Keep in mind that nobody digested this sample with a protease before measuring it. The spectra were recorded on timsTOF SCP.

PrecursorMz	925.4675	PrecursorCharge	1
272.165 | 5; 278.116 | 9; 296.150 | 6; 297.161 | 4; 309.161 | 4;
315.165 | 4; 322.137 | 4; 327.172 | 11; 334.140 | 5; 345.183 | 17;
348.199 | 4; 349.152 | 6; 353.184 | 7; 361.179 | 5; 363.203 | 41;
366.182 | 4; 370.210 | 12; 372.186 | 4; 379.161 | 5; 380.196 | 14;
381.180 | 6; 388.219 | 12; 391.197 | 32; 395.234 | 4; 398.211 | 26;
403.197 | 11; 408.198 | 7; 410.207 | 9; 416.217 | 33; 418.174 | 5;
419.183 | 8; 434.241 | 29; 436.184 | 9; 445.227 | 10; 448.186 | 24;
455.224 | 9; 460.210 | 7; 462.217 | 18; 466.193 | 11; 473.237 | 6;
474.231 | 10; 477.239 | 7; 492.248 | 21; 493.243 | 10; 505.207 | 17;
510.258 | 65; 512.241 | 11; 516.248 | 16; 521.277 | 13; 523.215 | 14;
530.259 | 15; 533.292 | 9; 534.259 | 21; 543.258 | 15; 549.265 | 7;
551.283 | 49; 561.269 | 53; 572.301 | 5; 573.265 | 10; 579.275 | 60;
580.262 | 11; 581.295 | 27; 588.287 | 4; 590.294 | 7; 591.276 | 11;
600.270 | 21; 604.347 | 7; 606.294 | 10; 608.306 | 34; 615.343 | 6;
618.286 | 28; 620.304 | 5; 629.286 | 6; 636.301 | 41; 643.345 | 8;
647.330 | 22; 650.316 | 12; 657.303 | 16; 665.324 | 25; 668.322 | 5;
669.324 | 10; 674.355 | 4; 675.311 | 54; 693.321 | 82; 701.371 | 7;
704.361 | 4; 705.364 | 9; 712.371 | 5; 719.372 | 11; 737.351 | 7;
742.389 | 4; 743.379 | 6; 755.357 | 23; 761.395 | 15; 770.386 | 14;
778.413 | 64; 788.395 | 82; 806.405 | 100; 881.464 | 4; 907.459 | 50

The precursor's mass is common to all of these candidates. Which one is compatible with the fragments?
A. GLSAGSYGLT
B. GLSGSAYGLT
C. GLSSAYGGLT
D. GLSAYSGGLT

C (GLSSAYGGLT). The matched b and y ions number 6 for A, 7 for B, 10 for C and 8 for D.

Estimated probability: 0.99
Annotation: y5 (510.258); y6 +A (581.295); y7 +S (668.322); y8 +S (755.357); b4 (345.183); b5 +A (416.217); b6 +Y (579.275); b7 +G (636.301); b8 +G (693.321); b9 +L (806.405); y3-18 (272.165); y5-18 (492.248); y7-18 (650.316); y8-18 (737.351); b6-18 (561.269); b7-18 (618.286); b8-18 (675.311); b9-18 (788.395); a5 (388.219); a6 (551.283); a7 (608.306); a8 (665.324); a9 (778.413); prec-18 (907.459); internal YGG (278.116); internal SAY (322.137); internal AYGG (349.152); internal SAYG (379.161); internal YGGL (391.197); y5-18+i (493.243)